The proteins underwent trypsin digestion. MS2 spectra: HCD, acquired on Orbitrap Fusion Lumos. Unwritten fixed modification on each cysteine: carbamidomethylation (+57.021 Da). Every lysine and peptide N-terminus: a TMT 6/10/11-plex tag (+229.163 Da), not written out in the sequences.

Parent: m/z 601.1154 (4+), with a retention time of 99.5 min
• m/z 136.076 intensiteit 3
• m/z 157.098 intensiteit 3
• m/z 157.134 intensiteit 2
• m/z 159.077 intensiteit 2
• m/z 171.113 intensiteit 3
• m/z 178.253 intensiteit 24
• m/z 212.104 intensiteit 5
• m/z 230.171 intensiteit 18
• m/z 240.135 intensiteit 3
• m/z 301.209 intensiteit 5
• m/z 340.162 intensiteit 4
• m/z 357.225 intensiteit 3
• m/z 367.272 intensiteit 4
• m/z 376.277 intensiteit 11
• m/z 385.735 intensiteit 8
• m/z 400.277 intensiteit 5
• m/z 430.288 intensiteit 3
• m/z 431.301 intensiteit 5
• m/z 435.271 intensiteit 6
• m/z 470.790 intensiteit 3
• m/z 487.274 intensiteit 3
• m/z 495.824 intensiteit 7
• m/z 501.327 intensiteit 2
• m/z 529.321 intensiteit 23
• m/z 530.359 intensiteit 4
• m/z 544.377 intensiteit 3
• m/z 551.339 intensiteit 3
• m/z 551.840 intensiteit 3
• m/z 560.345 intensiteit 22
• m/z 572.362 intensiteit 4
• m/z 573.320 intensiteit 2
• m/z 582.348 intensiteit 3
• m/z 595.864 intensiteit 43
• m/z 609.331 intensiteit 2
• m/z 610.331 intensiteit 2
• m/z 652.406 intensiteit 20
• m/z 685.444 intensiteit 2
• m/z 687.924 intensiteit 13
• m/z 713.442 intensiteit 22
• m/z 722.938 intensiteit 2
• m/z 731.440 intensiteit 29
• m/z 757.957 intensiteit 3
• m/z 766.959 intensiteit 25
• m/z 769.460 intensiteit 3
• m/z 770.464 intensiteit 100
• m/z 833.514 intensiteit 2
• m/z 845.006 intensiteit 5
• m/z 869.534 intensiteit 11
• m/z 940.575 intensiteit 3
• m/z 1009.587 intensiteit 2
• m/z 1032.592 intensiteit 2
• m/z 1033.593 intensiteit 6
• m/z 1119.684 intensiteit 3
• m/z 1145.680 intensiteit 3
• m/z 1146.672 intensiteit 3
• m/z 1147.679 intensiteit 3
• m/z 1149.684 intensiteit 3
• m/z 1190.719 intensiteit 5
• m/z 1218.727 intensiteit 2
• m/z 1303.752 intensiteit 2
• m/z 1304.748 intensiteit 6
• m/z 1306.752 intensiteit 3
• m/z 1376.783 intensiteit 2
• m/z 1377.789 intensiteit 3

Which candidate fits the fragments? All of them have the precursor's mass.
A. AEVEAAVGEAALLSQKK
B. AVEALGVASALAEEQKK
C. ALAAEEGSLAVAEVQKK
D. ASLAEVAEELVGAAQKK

B: AVEALGVASALAEEQKK. Matching b and y ions: 5 for A, 21 for B, 4 for C and 6 for D.

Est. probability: 0.99
Peak assignments: 157.098 int(GV); 159.077 int(AS); 171.113 int(LG); 230.171 intact tag; 301.209 b1; 367.272 y2^2+; 376.277 y1; 400.277 b2; 431.301 y3^2+; 435.271 y7^3+; 495.824 y4^2+; 501.327 a3; 529.321 b3; 551.339 y5-H2O^2+; 551.840 y5-H2O^2+ 13C; 560.345 y5^2+; 582.348 b4-H2O; 595.864 y6^2+; 652.406 y7^2+; 685.444 a5; 687.924 y8^2+; 713.442 b5; 731.440 y9^2+; 757.957 y10-H2O^2+; 766.959 y10^2+; 770.464 b6; 845.006 y12^2+; 869.534 b7; 940.575 b8; 1009.587 b9-H2O; 1119.684 y5; 1190.719 y6